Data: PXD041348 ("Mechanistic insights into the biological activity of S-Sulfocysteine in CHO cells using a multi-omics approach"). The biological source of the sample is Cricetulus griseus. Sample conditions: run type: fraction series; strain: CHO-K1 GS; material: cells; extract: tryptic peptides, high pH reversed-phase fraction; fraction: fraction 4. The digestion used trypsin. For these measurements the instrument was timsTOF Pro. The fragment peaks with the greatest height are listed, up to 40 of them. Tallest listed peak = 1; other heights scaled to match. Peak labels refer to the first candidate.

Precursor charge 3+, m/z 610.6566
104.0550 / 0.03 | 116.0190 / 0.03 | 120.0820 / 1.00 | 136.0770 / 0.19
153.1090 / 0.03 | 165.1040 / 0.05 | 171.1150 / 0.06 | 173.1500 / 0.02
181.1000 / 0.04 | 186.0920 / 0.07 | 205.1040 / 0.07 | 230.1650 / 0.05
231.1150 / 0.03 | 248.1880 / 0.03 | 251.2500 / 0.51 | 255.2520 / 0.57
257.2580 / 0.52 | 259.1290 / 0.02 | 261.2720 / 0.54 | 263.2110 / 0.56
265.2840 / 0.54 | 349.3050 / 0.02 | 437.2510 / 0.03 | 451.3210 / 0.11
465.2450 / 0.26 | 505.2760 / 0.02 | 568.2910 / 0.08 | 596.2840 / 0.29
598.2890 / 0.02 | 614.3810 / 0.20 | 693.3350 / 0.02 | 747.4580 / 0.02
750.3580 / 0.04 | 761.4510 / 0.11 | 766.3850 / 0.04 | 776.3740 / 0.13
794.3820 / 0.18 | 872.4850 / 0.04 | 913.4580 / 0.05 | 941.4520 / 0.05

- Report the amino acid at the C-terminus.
  Lysine (K).

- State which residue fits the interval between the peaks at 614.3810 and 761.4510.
  A residue mass of 147.0684, that of phenylalanine (F), matches the observed gap of 147.0700.

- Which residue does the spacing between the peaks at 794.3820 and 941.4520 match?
  The distance between the peaks is 147.0700, which fits the residue mass of phenylalanine (F), 147.0684.

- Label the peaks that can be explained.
  104.0550  M immonium
120.0820  F immonium
136.0770  Y immonium
437.2510  a1
451.3210  y1
465.2450  b1
568.2910  a2
596.2840  b2
614.3810  y2
693.3350  b3
761.4510  y3
766.3850  a4
776.3740  b4-H2O
794.3820  b4
872.4850  y4-NH3
913.4580  a5
941.4520  b5

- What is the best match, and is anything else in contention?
  [TMTpro]-C[Carbamidomethyl]MPTFQFYK[TMTpro] (almost certain)